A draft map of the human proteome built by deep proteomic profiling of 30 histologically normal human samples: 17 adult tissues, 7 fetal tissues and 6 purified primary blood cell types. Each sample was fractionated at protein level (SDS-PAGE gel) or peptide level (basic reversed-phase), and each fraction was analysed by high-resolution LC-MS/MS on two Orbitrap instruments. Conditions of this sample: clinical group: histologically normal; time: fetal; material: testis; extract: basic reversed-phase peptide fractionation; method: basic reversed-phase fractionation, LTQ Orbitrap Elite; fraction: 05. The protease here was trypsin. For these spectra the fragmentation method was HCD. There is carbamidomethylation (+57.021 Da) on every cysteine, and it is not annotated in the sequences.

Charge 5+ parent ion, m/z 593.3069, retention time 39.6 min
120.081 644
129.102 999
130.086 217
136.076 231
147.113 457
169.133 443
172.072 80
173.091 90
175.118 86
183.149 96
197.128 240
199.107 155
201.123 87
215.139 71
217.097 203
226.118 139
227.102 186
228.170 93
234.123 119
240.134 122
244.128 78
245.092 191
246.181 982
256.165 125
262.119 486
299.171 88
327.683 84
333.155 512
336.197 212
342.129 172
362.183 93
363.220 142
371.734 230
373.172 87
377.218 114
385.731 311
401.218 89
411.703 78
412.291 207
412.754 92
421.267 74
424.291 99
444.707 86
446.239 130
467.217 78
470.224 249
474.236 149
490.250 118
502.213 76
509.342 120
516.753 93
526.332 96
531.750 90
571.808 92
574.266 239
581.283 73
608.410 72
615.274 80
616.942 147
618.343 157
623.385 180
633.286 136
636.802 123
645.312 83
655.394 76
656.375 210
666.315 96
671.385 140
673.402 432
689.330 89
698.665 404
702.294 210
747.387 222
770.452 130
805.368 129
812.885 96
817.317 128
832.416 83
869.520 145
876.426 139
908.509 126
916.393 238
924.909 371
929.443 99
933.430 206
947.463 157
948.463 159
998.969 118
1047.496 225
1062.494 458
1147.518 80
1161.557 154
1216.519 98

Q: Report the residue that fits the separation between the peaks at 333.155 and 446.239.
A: The gap equals 113.084 and corresponds to leucine or isoleucine (L/I), which has a residue mass of 113.084.

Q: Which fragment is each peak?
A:
ion	m/z
y1	147.113
y2	246.181
y4	490.250
y5	618.343
y6	747.387
y7	876.426
y8	947.463
y8^2+	474.236
y9	1062.494
y9^2+	531.750
y10	1161.557
y10^2+	581.283
y11^2+	645.312
y14^2+	812.885
y17^2+	998.969
y17^3+	666.315
y18^2+	1047.496
y18^3+	698.665
b2	262.119
b3	333.155
b4	446.239
b6	673.402
b7	770.452
b7^2+	385.731
b8	869.520
y1-H2O	129.102
y1-NH3	130.086
y2-H2O	228.170
y11-NH3^2+	636.802
b2-NH3	245.092
b6-H2O	655.394
b6-NH3	656.375
b7-NH3^2+	377.218
a2	234.123
int. VP-CO	169.133
int. TA	173.091
int. VP	197.128
int. PE-CO	199.107
int. PE	227.102
int. DK	244.128
int. NAL	299.171
int. PED	342.129
int. EDK	373.172
int. ALKV	412.291
int. KVPV	424.291
int. PEDK	470.224
int. EKED	502.213
int. PEDKY	633.286
imm F	120.081
imm Y	136.076
y8 isotope	948.463

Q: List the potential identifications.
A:
1) FNALKVPVPEDKYTAQVDAEEKEDVK, probability 99%

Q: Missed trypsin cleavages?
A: 3, on the C-terminal side of K5, K12 and K22.